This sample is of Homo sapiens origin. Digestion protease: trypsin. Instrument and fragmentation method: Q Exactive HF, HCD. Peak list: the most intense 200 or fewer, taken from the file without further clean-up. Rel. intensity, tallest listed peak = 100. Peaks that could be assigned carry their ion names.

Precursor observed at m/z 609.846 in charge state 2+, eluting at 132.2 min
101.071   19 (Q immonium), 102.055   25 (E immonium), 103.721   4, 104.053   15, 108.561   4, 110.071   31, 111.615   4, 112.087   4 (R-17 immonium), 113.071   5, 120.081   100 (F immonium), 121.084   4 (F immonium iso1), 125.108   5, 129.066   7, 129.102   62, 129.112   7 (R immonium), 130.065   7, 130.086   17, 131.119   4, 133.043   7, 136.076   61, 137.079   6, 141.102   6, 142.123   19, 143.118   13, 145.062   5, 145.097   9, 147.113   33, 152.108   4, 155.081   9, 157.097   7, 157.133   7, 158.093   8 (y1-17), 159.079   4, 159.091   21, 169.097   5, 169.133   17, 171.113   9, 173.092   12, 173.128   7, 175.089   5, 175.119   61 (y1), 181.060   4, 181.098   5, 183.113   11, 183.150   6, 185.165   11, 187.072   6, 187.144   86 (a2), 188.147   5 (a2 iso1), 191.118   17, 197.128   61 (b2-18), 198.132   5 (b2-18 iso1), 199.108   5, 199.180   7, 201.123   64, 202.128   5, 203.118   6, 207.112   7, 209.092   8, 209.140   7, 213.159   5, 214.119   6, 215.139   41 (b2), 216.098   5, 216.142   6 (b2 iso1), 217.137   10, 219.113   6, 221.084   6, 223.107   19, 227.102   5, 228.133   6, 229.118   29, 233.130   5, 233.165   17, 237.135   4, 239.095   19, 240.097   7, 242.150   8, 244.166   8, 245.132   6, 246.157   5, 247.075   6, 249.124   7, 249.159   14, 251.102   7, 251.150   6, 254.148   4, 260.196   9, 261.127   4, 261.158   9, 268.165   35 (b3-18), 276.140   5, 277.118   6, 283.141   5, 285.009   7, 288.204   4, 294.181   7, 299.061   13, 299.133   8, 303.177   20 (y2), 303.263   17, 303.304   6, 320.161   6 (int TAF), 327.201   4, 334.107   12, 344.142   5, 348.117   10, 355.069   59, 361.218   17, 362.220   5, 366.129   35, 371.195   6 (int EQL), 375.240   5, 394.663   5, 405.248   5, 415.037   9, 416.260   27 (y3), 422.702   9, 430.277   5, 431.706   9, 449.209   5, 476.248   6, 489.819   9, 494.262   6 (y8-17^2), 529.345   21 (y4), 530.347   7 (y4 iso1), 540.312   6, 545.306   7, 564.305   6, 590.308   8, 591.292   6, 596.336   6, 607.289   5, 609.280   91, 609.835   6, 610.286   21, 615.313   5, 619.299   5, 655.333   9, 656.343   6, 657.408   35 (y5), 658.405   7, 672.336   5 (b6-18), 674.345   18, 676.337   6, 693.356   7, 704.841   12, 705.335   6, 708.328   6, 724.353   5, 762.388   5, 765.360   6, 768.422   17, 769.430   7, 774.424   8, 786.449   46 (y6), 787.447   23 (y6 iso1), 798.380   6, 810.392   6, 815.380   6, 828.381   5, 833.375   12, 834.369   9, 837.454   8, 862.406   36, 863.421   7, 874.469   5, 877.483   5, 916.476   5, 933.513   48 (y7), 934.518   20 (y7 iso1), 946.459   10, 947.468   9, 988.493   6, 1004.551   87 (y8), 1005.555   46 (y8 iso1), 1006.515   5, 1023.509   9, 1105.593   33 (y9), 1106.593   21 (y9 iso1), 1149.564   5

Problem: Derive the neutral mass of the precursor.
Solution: Subtract 1.00728 from the m/z and multiply the result by 2: 1217.677 Da.

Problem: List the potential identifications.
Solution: ITAFEQLIQR (confident)

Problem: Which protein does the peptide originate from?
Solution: Isoform 12 of Sorbin and SH3 domain-containing protein 1 (SORBS1, Q9BX66-12), residues 685 to 694.

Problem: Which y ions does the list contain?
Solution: y1, y2, y3, y4, y5, y6, y7, y8 and y9.

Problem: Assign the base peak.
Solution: m/z 120.081, ion F immonium, the immonium ion of phenylalanine.

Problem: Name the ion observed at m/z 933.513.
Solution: The ion y7 gives the peak at m/z 933.513; it corresponds to the last 7 residues (FEQLIQR), charge 1+.